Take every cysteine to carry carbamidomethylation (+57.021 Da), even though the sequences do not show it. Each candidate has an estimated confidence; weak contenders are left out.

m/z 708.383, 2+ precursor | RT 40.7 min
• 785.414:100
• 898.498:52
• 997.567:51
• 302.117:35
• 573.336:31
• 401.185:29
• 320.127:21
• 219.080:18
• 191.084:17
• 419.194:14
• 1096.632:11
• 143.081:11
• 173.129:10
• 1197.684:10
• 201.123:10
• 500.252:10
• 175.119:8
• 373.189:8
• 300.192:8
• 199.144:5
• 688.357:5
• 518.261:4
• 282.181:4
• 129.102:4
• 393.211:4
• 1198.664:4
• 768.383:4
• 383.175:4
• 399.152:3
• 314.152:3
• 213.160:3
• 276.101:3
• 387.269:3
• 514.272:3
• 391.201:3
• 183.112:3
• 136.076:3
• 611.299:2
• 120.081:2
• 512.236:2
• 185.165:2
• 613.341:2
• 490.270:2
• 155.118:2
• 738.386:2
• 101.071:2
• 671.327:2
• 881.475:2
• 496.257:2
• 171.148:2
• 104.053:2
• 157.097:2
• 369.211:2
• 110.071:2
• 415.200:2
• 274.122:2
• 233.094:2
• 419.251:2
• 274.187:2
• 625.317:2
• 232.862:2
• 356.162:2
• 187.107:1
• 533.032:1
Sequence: SMTVVLPDGEIVR
Match confidence: 0.99
Molecular formula: C61H106N16O20S
Calculated mass: 1414.7490 Da
Source protein: Putative glycolate oxidase, subunit GlcD (HMP0721_1530, E6MHP5)
Protein positions: 172-184
Protein's organism: Pseudoramibacter alactolyticus
Measured neutral mass: 1414.751 Da
Residues whose order the peaks leave open: S1-M2, G9-E10
Ion assignments: 785.414 = y7, 898.498 = y8, 997.567 = y9, 302.117 = b3-H2O, 573.336 = y5, 401.185 = b4-H2O, 320.127 = b3, 219.080 = b2, 191.084 = a2, 419.194 = b4, 1096.632 = y10, 173.129 = TV-CO internal, 1197.684 = y11, 201.123 = TV internal, 500.252 = b5-H2O, 175.119 = y1, 300.192 = TVV internal, 199.144 = VV internal, 688.357 = y6, 518.261 = b5, 282.181 = TVV-H2O internal, 393.211 = y7 2+, 768.383 = y7-NH3, 399.152 = PDGE internal, 213.160 = VL internal, 387.269 = y3, 391.201 = a4, 183.112 = TV-H2O internal, 611.299 = PDGEIV internal, 512.236 = PDGEI internal, 185.165 = VL-CO internal, 613.341 = b6-H2O, 490.270 = a5, 671.327 = y6-NH3, 881.475 = y8-NH3, 171.148 = VV-CO internal, 104.053 = immonium M, 233.094 = MT internal, 274.187 = y2

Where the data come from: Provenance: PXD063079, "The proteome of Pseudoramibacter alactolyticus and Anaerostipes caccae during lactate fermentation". Species in the dataset: Anaerostipes caccae and Pseudoramibacter alactolyticus. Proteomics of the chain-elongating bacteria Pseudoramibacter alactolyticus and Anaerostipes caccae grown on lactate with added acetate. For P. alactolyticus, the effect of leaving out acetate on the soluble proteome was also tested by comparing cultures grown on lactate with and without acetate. Recorded for this sample: material: cells; time: mid-exponential phase. Proteins were digested with trypsin. Setup: Q Exactive, HCD.